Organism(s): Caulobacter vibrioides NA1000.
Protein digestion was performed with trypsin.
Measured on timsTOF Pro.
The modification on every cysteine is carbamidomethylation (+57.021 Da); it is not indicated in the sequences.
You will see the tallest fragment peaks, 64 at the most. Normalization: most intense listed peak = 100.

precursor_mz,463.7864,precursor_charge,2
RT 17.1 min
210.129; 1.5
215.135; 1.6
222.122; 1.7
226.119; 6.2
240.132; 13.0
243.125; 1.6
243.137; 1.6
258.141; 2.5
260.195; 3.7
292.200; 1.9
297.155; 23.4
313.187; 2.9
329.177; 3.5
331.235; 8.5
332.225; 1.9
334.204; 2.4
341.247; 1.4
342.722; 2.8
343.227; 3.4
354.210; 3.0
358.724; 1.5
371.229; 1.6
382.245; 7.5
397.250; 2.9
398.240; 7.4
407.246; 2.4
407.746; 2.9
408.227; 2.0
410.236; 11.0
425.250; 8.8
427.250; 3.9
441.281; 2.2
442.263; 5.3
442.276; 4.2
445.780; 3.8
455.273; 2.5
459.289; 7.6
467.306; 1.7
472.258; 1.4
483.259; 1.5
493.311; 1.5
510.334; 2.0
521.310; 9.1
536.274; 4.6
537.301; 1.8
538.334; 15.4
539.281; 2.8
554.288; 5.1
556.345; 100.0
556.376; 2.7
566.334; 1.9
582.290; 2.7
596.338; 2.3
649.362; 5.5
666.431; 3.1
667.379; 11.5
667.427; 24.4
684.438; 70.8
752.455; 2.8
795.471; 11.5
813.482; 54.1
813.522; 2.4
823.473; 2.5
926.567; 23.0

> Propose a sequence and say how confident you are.
IEKPQALK
Conf.: almost certain

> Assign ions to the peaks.
260.195 y2, 331.235 y3, 459.289 y4, 556.345 y5, 684.438 y6, 342.722 y6^2, 813.482 y7, 407.246 y7^2, 243.137 b2, 371.229 b3, 596.338 b5, 667.379 b6, 441.281 y4-H2O, 442.263 y4-NH3, 334.204 y6-NH3^2, 795.471 y7-H2O, 398.240 y7-H2O^2, 649.362 b6-H2O, 215.135 a2, 455.273 precursor-NH3^2, 926.567 precursor, 226.119 int. PQ, 297.155 int. PQA, 313.187 int. QAL, 425.250 int. KPQA, 483.259 int. EKPQ

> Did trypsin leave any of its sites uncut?
No missed cleavages.